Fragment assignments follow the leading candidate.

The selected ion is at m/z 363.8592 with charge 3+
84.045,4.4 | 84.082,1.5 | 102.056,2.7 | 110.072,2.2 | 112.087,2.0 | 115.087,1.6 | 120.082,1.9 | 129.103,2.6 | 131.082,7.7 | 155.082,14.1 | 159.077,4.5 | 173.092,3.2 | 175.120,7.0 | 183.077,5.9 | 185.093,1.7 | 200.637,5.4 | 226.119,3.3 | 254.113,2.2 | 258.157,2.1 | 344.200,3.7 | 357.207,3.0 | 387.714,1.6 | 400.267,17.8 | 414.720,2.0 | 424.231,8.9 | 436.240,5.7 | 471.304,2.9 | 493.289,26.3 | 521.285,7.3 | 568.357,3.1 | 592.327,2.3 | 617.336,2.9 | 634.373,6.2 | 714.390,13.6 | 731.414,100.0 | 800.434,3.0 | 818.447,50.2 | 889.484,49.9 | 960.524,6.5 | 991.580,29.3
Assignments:
| m/z | ion |
|---|---|
| 175.12 | y1 +R |
| 634.37 | y5 |
| 731.41 | y6 +P |
| 818.45 | y7 +S |
| 889.48 | y8 +A |
| 960.52 | y9 +A |
| 258.16 | y2-H2O |
| 617.34 | y5-NH3 |
| 714.39 | y6-NH3 |
| 357.21 | y6-H2O++ |
| 800.43 | y7-H2O |
| 436.24 | y8-H2O++ |
| 183.08 | b2-H2O |
| 254.11 | b3-H2O |
| 102.06 | a1 |
| 173.09 | a2 |
| 131.08 | int(AS-CO) |
| 159.08 | int(AS) |
| 185.09 | int(SP) |
| 84.05 | E-H2O immonium |
| 112.09 | R-NH3 immonium |
Candidates:
1) EAASPTTRTR, probability 99%
Modifications: none
Formula: C43H76N16O17
Calculated mass: 1088.5574 Da
Matched intensity: 67%
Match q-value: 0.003
Protein: Zinc finger C3HC-type protein 1 (ZC3HC1, Q86WB0)
Position in protein: 367-376
Organism: Homo sapiens

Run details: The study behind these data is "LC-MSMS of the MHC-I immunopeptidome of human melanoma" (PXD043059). The analysed material came from Homo sapiens. Data were acquired on peptides that had not been treated with a protease. The measurements were made on orbitrap.